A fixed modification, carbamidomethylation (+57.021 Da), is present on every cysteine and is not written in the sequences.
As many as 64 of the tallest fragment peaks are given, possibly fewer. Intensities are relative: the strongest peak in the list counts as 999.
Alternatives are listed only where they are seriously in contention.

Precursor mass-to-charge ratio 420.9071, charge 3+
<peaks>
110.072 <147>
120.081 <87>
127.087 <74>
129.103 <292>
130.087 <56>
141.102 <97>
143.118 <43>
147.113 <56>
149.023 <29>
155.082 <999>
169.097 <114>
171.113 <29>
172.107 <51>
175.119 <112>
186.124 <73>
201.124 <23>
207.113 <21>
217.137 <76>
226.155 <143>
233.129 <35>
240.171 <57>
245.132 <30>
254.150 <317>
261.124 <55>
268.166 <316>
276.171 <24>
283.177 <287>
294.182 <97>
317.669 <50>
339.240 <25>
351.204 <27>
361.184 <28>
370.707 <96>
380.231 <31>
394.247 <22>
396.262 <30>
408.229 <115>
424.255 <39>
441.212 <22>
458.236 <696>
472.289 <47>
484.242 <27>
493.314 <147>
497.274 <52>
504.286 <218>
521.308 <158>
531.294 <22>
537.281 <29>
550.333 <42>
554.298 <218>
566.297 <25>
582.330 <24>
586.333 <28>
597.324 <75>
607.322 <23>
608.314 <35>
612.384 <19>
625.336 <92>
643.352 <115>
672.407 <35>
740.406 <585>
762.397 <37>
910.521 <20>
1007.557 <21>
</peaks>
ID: PGVPGLPGKPGER
Match probability: 0.99
Mods: none
Chemical formula: C56H93N17O16
Cleavages seen: 11 of 12
Taxon: Homo sapiens
Stretches of unproven order: G11-E12
Labelled peaks:
ion	m/z
y1	175.119
y3	361.184
y4	458.236
y5	586.333
y6	643.352
y7	740.406
y7++	370.707
y10	1007.557
y10++	504.286
y12++	582.330
b2	155.082
b3	254.150
b4	351.204
b5	408.229
b6	521.308
y4-NH3	441.212
y6-H2O	625.336
a2	127.087
a3	226.155
a5	380.231
a6	493.314
int GL-CO	143.118
int GL	171.113
int GK	186.124
int PGL	268.166
int PGK	283.177
int LPGK	396.262
int PGLPGK	550.333
int PGKPGE	566.297

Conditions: The material is from Homo sapiens. Cleavage enzyme: trypsin. Spectra were acquired by HCD fragmentation.